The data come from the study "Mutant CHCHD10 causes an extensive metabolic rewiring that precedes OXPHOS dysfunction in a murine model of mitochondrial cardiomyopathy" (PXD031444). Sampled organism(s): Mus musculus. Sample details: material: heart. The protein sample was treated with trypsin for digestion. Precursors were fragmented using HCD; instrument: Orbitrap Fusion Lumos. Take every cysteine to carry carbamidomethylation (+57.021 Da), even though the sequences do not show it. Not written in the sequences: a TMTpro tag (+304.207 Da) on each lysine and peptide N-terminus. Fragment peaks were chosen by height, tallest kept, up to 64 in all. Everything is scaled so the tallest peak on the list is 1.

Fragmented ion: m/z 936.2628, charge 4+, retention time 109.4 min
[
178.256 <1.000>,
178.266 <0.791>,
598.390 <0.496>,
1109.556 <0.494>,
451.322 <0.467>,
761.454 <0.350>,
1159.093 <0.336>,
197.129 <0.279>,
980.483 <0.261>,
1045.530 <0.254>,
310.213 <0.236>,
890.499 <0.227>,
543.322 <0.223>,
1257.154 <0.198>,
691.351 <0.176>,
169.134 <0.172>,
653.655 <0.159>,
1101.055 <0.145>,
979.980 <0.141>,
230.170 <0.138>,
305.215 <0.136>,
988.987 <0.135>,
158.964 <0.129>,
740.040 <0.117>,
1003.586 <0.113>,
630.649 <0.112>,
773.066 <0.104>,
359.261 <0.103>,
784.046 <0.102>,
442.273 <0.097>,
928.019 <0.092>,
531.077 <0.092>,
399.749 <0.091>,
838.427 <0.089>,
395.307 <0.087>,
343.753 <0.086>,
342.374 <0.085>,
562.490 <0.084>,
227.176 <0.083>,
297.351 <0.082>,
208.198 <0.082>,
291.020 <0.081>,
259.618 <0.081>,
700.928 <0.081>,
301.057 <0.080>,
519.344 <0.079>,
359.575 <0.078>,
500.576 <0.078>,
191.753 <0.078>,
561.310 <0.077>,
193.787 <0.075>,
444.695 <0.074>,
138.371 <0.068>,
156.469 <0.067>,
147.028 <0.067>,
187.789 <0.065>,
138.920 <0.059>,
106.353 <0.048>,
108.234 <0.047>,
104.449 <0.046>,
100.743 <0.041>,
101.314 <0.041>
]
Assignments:
y1 451.322
y2 598.390
y3 761.454
y4 890.499
y5 1003.586
b1 442.273
b2 543.322
b14+++ 630.649
b15++ 988.987
b16++ 1045.530
b17++ 1109.556
b17+++ 740.040
b18++ 1159.093
b18+++ 773.066
b20++ 1257.154
b20+++ 838.427
b15-H2O++ 979.980
b15-NH3++ 980.483
b17-NH3++ 1101.055
internal VP-CO 169.134
internal VP 197.129
internal LL 227.176
internal PVL 310.213
cleaved tag 305.215
Ranking:
1. HTPPDVEREPPDQSSIQVPVLLLEYFK (0.99)
Elemental formula: C159[13C]14H271N37[15N]4O50 | Mass error: -1.4 ppm | Explained intensity: 52% | Cleavages seen: 13 of 26 | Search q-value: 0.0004 | Precursor neutral mass: 3741.022 Da